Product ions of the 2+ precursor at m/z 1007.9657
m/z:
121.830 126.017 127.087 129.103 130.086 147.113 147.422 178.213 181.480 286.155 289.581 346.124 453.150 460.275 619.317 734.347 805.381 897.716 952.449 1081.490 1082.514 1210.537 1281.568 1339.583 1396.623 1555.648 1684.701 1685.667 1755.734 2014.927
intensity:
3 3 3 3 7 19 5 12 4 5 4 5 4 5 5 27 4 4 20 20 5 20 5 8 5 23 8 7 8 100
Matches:
- RFSIDDAFEEETDEAIK, very strong
Chemical formula: C87H131N21O34
Error: +0.1 ppm
Matched intensity: 83%
Bonds covered: 11 of 16
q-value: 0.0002
Measured neutral mass: 2013.917 Da
Stretches of unproven order: R1-D5, T12-D13
Peak labels:
y1-H2O 129.103
y1-NH3 130.086
y1 147.113
internal ETD 346.124
y4 460.275
b5 619.317
b6 734.347
b7 805.381
b8 952.449
b9 1081.490
b10 1210.537
y11 1281.568
b11 1339.583
y12 1396.623
b13 1555.648
b14 1684.701
b15 1755.734
prec 2014.927

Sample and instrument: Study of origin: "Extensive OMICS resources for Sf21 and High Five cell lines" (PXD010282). Organisms in this study: Spodoptera frugiperda and Trichoplusia ni. Experimental condition: strain: High Five; material: cells; extract: tryptic peptides, high pH reversed-phase prefractionated; method: MaxQuant Andromeda peak list, HCD FTMS. Digested with trypsin. These are deconvoluted peaks, so an ion of higher charge, the precursor included, can appear at its 1+ m/z.